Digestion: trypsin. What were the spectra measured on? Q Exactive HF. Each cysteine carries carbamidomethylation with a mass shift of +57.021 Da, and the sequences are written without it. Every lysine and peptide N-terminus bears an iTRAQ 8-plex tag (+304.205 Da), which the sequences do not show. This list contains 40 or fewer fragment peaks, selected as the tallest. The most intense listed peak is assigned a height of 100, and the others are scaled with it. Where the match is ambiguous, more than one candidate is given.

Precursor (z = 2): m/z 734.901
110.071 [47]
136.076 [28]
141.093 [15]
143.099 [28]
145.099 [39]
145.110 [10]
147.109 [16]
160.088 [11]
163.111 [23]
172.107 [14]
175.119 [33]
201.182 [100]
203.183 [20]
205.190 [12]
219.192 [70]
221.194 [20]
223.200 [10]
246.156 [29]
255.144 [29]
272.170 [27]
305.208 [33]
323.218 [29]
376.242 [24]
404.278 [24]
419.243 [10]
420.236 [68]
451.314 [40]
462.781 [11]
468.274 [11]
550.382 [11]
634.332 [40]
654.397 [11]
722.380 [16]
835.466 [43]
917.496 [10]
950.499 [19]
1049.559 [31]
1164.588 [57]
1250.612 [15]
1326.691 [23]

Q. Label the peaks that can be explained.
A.
175.119 → y1 +R
272.170 → y2 +P
722.380 → y6
835.466 → y7 +I
950.499 → y8 +D
1049.559 → y9 +V
420.236 → b1 +D
634.332 → b3 +VD
255.144 → y2-NH3
136.076 → immonium Y

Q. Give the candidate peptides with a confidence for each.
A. DVDISTYVPR - 99%

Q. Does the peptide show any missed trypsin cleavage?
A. No, none.

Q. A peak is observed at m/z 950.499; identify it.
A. That's y8 at m/z 950.499, in other words the last 8 residues (DISTYVPR), charge 1+.